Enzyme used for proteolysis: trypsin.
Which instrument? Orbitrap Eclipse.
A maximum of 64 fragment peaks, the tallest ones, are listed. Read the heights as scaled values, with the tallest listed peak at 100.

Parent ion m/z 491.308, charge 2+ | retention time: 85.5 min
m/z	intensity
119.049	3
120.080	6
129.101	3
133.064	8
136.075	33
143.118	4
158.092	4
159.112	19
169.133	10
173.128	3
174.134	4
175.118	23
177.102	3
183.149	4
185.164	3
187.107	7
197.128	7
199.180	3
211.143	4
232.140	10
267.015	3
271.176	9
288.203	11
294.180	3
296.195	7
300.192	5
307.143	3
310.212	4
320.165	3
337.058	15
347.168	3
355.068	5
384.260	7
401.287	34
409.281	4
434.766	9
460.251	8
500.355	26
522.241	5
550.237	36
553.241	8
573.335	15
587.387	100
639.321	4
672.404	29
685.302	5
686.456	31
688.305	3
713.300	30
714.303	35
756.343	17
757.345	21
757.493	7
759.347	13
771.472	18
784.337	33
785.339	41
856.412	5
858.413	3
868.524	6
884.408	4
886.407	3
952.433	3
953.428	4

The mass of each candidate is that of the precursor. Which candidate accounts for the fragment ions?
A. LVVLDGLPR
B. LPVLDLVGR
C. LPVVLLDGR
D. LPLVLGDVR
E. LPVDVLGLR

C
Series b and y, matched ions: 3 for A, 8 for B, 12 for C, 5 for D and 8 for E.

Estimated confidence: 99%
Peak identities: 175.118 (y1+); 232.140 (y2+); 347.168 (y3+); 460.251 (y4+); 573.335 (y5+); 672.404 (y6+); 771.472 (y7+); 868.524 (y8+); 434.766 (y8++); 211.143 (b2+); 310.212 (b3+); 409.281 (b4+); 158.092 (y1-NH3+); 183.149 (a2+)